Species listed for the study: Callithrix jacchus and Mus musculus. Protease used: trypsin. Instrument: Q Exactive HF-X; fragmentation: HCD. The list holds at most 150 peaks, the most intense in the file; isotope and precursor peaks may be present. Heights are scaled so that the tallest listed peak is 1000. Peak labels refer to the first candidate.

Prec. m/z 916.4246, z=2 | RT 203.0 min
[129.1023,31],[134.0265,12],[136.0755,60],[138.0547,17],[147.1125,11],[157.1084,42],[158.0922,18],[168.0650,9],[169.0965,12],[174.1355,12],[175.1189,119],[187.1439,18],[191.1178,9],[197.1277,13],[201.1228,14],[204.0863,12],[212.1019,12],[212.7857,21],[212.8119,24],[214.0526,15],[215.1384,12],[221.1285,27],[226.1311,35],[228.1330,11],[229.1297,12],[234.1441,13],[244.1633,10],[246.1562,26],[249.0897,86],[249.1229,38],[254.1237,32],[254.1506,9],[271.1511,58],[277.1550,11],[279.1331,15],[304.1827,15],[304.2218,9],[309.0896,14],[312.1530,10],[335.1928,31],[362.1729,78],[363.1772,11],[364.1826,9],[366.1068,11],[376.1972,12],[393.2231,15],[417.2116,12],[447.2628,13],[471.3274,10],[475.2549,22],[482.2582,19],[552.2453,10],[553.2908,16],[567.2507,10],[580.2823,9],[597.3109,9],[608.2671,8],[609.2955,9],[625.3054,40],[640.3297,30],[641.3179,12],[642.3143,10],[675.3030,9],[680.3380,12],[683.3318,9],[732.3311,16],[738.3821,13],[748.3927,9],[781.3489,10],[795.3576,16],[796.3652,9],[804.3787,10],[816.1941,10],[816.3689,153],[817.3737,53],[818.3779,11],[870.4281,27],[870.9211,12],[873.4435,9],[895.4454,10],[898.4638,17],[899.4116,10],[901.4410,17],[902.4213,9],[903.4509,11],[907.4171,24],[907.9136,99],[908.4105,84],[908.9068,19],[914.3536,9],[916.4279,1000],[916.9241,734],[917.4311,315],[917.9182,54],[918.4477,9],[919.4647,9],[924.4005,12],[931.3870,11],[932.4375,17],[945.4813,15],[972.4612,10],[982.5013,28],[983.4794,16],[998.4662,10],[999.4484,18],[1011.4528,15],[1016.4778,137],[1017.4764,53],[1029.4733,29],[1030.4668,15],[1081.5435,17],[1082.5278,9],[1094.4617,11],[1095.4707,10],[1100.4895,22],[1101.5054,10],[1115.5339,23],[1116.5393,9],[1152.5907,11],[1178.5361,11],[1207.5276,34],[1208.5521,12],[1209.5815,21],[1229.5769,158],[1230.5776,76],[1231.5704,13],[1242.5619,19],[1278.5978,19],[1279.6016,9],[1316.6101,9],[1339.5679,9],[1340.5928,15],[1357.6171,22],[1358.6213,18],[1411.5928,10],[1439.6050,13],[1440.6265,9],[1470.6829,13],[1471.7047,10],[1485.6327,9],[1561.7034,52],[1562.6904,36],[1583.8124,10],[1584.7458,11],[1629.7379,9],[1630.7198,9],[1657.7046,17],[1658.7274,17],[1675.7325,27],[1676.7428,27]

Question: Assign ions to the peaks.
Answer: 136.0755: Imm-Y | 157.1084: y(1)-H2O | 158.0922: y(1)-NH3 | 175.1189: y(1) | 212.1019: int(NP) | 229.1297: y(2)-NH3 | 246.1562: y(2) | 254.1237: b(2)-NH3 | 271.1511: b(2) | 277.1550: int(LY) | 309.0896: int(C(+58.01)F) | 376.1972: y(3)-NH3 | 393.2231: y(3) | 597.3109: a(5) | 608.2671: b(5)-NH3 | 625.3054: b(5) | 738.3821: b(6) | 781.3489: y(12)^2+ | 816.3689: y(6) | 817.3737: y(6) iso1 | 818.3779: y(6) iso2 | 901.4410: b(7) | 907.4171: precursor-H2O^2+ | 907.9136: precursor-NH3^2+ | 908.4105: precursor-NH3^2+ iso1 | 908.9068: precursor-NH3^2+ iso2 | 914.3536: y(7)-NH3 | 931.3870: y(7) | 998.4662: b(8)-H2O | 999.4484: b(8)-NH3 | 1016.4778: b(8) | 1017.4764: b(8) iso1 | 1094.4617: y(8) | 1095.4707: y(8) iso1 | 1115.5339: b(9) | 1116.5393: b(9) iso1 | 1207.5276: y(9) | 1278.5978: b(10) | 1279.6016: b(10) iso1 | 1439.6050: b(11) | 1561.7034: y(12) | 1629.7379: a(13) | 1657.7046: b(13) | 1675.7325: y(13) | 1676.7428: y(13) iso1

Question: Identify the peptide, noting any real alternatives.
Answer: RNPQELYDVYC(+58.01)FAR
Probability correct: 99%
Other candidates: -